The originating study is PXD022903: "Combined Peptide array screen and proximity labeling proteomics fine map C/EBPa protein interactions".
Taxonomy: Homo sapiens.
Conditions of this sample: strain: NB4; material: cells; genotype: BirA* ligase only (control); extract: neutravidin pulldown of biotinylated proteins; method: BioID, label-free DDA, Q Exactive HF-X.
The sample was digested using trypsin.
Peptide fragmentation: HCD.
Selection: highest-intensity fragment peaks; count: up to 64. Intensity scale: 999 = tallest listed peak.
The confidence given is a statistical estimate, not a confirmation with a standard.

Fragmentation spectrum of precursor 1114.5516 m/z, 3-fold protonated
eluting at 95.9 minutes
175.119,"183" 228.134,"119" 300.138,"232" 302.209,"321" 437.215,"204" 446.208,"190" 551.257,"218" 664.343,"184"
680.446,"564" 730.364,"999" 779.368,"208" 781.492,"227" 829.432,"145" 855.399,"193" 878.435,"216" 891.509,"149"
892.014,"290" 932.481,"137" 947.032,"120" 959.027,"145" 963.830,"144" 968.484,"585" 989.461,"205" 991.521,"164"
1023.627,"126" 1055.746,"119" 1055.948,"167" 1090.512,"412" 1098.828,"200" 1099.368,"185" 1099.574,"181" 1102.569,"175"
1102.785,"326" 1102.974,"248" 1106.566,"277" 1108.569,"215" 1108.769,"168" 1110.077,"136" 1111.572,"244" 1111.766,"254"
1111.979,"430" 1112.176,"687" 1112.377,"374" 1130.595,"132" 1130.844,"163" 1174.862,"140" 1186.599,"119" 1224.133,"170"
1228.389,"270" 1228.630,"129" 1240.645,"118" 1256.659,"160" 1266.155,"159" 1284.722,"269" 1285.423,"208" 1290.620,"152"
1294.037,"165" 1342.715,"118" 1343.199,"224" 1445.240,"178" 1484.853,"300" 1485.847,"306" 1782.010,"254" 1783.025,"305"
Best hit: HFIDDVQLPLGLAVASC[Carbamidomethyl]SQTVTC[Carbamidomethyl]VPNGTWR - high, 90%
Chemical formula: C146H229N41O45S2 | Mass error: -0.1 ppm | Explained intensity: 19% | Bond coverage: 8 of 29 | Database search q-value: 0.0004 | Protein: Refilin-B (RFLNB, Q8N5W9) | Residues: 117-146 | Measured neutral mass: 3340.633 Da
Fragment matches:
175.119,"183"[y1+] 228.134,"119"[?] 300.138,"232"[?] 302.209,"321"[?] 437.215,"204"[?] 446.208,"190"[?] 551.257,"218"[?] 664.343,"184"[?]
680.446,"564"[?] 730.364,"999"[y6+] 779.368,"208"[?] 781.492,"227"[?] 829.432,"145"[y7+] 855.399,"193"[b7+] 878.435,"216"[?] 891.509,"149"[?]
892.014,"290"[?] 932.481,"137"[?] 947.032,"120"[?] 959.027,"145"[?] 963.830,"144"[?] 968.484,"585"[b8+] 989.461,"205"[y8+] 991.521,"164"[?]
1023.627,"126"[?] 1055.746,"119"[?] 1055.948,"167"[?] 1090.512,"412"[y9+] 1098.828,"200"[?] 1099.368,"185"[?] 1099.574,"181"[?] 1102.569,"175"[?]
1102.785,"326"[?] 1102.974,"248"[?] 1106.566,"277"[?] 1108.569,"215"[?] 1108.769,"168"[?] 1110.077,"136"[?] 1111.572,"244"[?] 1111.766,"254"[?]
1111.979,"430"[?] 1112.176,"687"[?] 1112.377,"374"[?] 1130.595,"132"[?] 1130.844,"163"[?] 1174.862,"140"[?] 1186.599,"119"[?] 1224.133,"170"[?]
1228.389,"270"[?] 1228.630,"129"[?] 1240.645,"118"[?] 1256.659,"160"[?] 1266.155,"159"[?] 1284.722,"269"[?] 1285.423,"208"[?] 1290.620,"152"[y11+]
1294.037,"165"[?] 1342.715,"118"[?] 1343.199,"224"[?] 1445.240,"178"[?] 1484.853,"300"[?] 1485.847,"306"[?] 1782.010,"254"[?] 1783.025,"305"[?]